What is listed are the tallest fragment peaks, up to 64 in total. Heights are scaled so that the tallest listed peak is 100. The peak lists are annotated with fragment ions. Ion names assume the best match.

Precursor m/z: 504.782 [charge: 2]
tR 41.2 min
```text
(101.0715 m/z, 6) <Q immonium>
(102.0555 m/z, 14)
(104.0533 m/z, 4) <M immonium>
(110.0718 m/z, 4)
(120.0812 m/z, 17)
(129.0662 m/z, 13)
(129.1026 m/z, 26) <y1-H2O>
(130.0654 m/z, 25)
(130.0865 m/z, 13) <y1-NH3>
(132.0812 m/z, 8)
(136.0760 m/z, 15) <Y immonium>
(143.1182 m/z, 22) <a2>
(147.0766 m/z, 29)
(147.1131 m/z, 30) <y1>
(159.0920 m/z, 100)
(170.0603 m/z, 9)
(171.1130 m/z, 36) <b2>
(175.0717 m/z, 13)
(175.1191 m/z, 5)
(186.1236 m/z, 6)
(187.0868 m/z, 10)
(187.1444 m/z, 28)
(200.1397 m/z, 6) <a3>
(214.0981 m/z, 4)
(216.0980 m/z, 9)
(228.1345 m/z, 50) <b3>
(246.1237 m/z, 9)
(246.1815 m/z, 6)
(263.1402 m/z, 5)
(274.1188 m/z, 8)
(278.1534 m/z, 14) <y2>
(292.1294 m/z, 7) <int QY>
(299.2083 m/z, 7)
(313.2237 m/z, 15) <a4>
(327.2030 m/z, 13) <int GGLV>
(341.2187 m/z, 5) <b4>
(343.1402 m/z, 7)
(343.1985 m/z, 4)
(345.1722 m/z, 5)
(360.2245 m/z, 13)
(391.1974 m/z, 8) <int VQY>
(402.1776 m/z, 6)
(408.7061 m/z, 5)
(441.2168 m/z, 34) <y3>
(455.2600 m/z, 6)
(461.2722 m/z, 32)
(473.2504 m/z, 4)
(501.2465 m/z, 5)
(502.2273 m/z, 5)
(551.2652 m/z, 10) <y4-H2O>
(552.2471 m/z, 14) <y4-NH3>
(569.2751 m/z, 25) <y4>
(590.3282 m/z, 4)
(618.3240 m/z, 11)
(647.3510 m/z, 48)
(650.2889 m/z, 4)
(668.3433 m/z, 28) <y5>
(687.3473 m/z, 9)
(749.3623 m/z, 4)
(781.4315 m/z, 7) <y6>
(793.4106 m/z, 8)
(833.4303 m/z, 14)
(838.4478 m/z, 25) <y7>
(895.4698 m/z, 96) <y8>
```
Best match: IGGLVQYMK [99%]
PTMs: none | Elemental formula: C46H77N11O12S | Matched intensity: 49% | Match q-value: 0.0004 | Protein match: Uncharacterized protein LOC116301615 (LOC116301615, A0A6P8IID2) | Residues: 336-344 | Measured neutral mass: 1007.549 Da

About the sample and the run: The sample was obtained from Actinia fragacea. Sample details: extract: SDT buffer protein extract, trypsin digest. For digestion, trypsin was used. Fragmentation: HCD; instrument: Q Exactive HF.